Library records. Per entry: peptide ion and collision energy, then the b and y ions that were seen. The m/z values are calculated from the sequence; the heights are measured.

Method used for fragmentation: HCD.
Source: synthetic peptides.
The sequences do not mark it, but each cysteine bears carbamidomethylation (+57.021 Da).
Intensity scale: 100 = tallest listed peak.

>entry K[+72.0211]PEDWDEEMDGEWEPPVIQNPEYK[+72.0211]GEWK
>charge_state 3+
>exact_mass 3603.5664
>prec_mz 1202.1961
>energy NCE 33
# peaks
1756.891, int 21 y14
1533.569, int 20 b12
1463.717, int 17 y11
1350.632, int 13 y10
1222.574, int 18 y9
1108.531, int 76 y8
1101.437, int 16 b8
882.436, int 19 y6
878.949, int 100 y14++
843.352, int 13 b6
830.422, int 13 y13++
719.372, int 25 y5
542.246, int 17 b4
519.256, int 28 y4
333.192, int 35 y2
298.176, int 16 b2
147.113, int 13 y1
$$$$

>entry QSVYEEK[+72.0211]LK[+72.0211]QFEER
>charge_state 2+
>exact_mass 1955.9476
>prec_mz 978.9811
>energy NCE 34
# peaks
1828.896, int 5 y13
1741.864, int 15 y12
1642.796, int 66 y11
1479.733, int 64 y10
1350.690, int 69 y9
1221.647, int 73 y8
1021.531, int 95 y7
936.431, int 3 b7
908.447, int 100 y6
708.331, int 63 y5
580.273, int 49 y4
478.230, int 5 b4
433.204, int 31 y3
315.166, int 48 b3
304.162, int 51 y2
216.098, int 39 b2
175.119, int 53 y1
$$$$

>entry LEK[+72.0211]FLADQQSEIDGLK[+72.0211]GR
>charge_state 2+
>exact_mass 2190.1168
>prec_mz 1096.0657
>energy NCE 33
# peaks
1748.881, int 16 y15
1601.813, int 31 y14
1488.729, int 67 y13
1417.692, int 56 y12
1302.665, int 35 y11
1174.606, int 26 y10
1046.548, int 49 y9
959.516, int 17 y8
889.467, int 2 b7
830.473, int 22 y7
774.440, int 4 b6
717.389, int 36 y6
703.403, int 5 b5
602.362, int 100 y5
590.318, int 26 b4
545.341, int 5 y4
443.250, int 92 b3
432.257, int 27 y3
243.134, int 10 b2
232.140, int 27 y2
175.119, int 16 y1
$$$$

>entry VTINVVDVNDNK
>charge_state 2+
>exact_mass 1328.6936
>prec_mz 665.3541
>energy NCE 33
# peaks
954.525, int 3 b9
626.387, int 10 b6
527.319, int 22 b5
428.250, int 100 b4
314.207, int 2 b3
261.156, int 3 y2
201.123, int 3 b2
147.113, int 12 y1
$$$$

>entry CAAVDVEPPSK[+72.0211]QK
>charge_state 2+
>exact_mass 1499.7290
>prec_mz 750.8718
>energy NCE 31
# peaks
1269.668, int 3 y11
1198.631, int 19 y10
1099.563, int 38 y9
984.536, int 10 y8
885.468, int 22 y7
756.425, int 100 y6
677.819, int 3 b12++
659.372, int 14 y5
616.276, int 12 b6
613.790, int 6 b11++
562.320, int 3 y4
517.208, int 5 b5
275.171, int 3 y2
147.113, int 27 y1
$$$$

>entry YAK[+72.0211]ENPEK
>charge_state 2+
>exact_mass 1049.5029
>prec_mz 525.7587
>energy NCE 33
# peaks
904.405, int 1 b7
887.447, int 88 y7
816.410, int 100 y6
775.362, int 1 b6
678.309, int 8 b5
616.294, int 46 y5
564.266, int 3 b4
487.251, int 31 y4
444.227, int 4 y7++
435.224, int 25 b3
408.709, int 16 y6++
373.208, int 59 y3
339.658, int 1 b5++
276.155, int 5 y2
244.129, int 4 y4++
235.108, int 21 b2
147.113, int 17 y1
$$$$

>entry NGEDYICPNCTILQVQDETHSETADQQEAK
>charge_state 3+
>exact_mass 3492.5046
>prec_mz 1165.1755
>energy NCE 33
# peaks
1815.799, int 31 y16
1716.731, int 28 y15
1588.672, int 38 y14
1473.645, int 33 y13
1401.619, int 70 y24++
1344.603, int 44 y12
1321.604, int 85 y23++
1243.555, int 70 y11
1136.040, int 30 y20++
1106.496, int 69 y10
1028.974, int 44 y18++
890.421, int 46 y8
789.374, int 41 y7
718.337, int 28 y6
692.289, int 38 b6
603.310, int 66 y5
579.205, int 54 b5
416.141, int 100 b4
347.193, int 20 y3
301.114, int 65 b3
172.072, int 79 b2
147.113, int 33 y1
$$$$

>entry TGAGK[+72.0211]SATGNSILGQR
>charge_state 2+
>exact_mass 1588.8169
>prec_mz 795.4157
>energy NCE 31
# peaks
1431.755, int 1 y14
1360.718, int 7 y13
1117.548, int 1 b12
1103.580, int 54 y11
1016.548, int 20 y10
1004.464, int 100 b11
945.511, int 32 y9
844.464, int 31 y8
787.442, int 7 y7
716.381, int 1 y14++
673.399, int 9 y6
644.331, int 4 b14++
586.367, int 4 y5
574.283, int 6 b6
559.278, int 1 b12++
487.251, int 8 b5
473.283, int 16 y4
360.199, int 21 y3
287.135, int 9 b4
230.114, int 36 b3
175.119, int 55 y1
159.076, int 12 b2
$$$$

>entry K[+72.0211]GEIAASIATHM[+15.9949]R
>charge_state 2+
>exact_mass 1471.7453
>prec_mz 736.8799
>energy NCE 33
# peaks
1272.636, int 10 y12
1215.615, int 5 y11
1151.605, int 9 b11
1086.572, int 14 y10
973.488, int 47 y9
902.451, int 32 y8
831.414, int 27 y7
744.382, int 9 y6
729.378, int 3 b7
642.346, int 4 b6
631.298, int 23 y5
571.309, int 9 b5
560.261, int 7 y4
543.790, int 2 y10++
500.271, int 14 b4
459.213, int 7 y3
387.187, int 100 b3
322.154, int 7 y2
258.145, int 37 b2
175.119, int 19 y1
$$$$

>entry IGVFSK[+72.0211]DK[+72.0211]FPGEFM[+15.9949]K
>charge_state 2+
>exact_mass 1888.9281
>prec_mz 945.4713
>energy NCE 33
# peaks
1186.545, int 8 y9
1071.518, int 10 y8
872.419, int 17 b14++
871.402, int 19 y7
819.425, int 8 b7
724.333, int 100 y6
627.281, int 10 y5
504.282, int 6 b5
441.217, int 29 y3
294.148, int 32 y2
270.181, int 37 b3
171.113, int 52 b2
147.113, int 42 y1
$$$$

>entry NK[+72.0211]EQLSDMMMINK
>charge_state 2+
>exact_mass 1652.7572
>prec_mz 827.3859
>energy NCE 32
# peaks
1507.659, int 1 b12
1339.605, int 13 y11
1210.563, int 3 y10
1149.491, int 1 b9
1082.504, int 20 y9
1018.451, int 3 b8
969.420, int 25 y8
887.411, int 7 b7
882.388, int 1 y7
770.364, int 1 y12++
767.361, int 4 y6
754.333, int 1 b12++
685.352, int 4 b5
636.321, int 10 y5
572.267, int 7 b4
505.280, int 22 y4
485.214, int 1 y8++
444.209, int 41 b3
374.240, int 20 y3
315.166, int 100 b2
261.156, int 55 y2
147.113, int 16 y1
$$$$

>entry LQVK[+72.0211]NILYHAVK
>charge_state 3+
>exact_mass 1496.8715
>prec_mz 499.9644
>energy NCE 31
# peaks
1157.668, int 6 y9
957.552, int 42 y8
881.545, int 2 b7
843.509, int 10 y7
768.461, int 14 b6
730.425, int 62 y6
692.901, int 8 y11++
655.377, int 40 b5
628.872, int 13 y10++
617.341, int 74 y5
579.338, int 28 y9++
541.334, int 13 b4
522.808, int 1 b8++
479.279, int 18 y8++
454.277, int 37 y4
441.276, int 1 b7++
384.734, int 2 b6++
365.716, int 18 y6++
341.218, int 18 b3
328.192, int 10 b5++
317.218, int 37 y3
309.174, int 10 y5++
246.181, int 15 y2
242.150, int 100 b2
227.642, int 2 y4++
147.113, int 100 y1
$$$$

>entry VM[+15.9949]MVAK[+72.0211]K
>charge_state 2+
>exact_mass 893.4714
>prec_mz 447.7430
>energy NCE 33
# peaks
795.410, int 29 y6
648.375, int 100 y5
517.334, int 63 y4
418.266, int 86 y3
398.209, int 7 y6++
378.152, int 27 b3
347.229, int 76 y2
247.111, int 42 b2
147.113, int 25 y1
$$$$